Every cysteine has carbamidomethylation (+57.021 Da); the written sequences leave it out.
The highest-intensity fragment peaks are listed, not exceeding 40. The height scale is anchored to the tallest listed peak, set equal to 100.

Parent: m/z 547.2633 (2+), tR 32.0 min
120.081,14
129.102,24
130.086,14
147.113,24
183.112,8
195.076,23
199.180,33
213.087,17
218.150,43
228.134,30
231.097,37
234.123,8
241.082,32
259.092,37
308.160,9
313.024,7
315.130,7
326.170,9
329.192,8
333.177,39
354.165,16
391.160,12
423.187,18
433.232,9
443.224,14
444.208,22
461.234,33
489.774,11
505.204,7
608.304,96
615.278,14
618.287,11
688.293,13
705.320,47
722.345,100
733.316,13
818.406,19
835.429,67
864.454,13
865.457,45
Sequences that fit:
  EELNFQDAK, 99%
Modifications: none
Molecular formula: C47H72N12O18
Precursor mass error: +3.0 ppm
Share of listed intensity explained: 74%
Backbone bonds with an ion: 7 of 8
From protein: Protein-lysine methyltransferase METTL21C (METTL21C, Q5VZV1)
Protein positions: 107-115
Taxon: Homo sapiens
Measured neutral mass: 1092.512 Da
Order not shown by the fragments: none
Assigned peaks: [(147.11, "y1"), (218.15, "y2"), (333.18, "y3"), (461.23, "y4"), (608.30, "y5"), (722.35, "y6"), (835.43, "y7"), (259.09, "b2"), (129.10, "y1-H2O"), (130.09, "y1-NH3"), (443.22, "y4-H2O"), (444.21, "y4-NH3"), (705.32, "y6-NH3"), (818.41, "y7-NH3"), (241.08, "b2-H2O"), (354.17, "b3-H2O"), (615.28, "b5-H2O"), (231.10, "a2"), (228.13, "int(LN)"), (315.13, "int(QDA)"), (391.16, "int(FQD)"), (505.20, "int(NFQD)"), (120.08, "imm(F)")]

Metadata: Biological source: Homo sapiens. Spectra were acquired by HCD fragmentation.